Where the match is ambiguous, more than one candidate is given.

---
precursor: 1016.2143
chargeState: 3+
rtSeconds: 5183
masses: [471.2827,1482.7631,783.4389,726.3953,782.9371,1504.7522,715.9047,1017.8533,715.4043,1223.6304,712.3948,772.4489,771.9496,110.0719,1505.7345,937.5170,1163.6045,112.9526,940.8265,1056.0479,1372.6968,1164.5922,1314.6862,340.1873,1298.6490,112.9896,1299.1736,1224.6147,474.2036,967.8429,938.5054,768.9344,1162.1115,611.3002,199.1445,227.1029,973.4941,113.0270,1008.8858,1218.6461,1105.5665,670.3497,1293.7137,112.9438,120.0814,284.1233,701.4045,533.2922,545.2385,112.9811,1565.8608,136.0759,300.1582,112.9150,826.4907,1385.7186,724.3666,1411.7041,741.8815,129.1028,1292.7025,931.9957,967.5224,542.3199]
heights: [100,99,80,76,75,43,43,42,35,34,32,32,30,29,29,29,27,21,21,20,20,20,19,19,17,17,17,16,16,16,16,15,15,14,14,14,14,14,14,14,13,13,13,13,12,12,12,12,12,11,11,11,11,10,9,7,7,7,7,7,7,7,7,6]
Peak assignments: no assignments
Suggested sequence: unidentified

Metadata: Species of origin: Homo sapiens. Recorded for this sample: material: tracheal aspirate; clinical group: intubated premature infant with lung injury. Cleavage enzyme: trypsin. Spectra were recorded on Q Exactive using HCD fragmentation.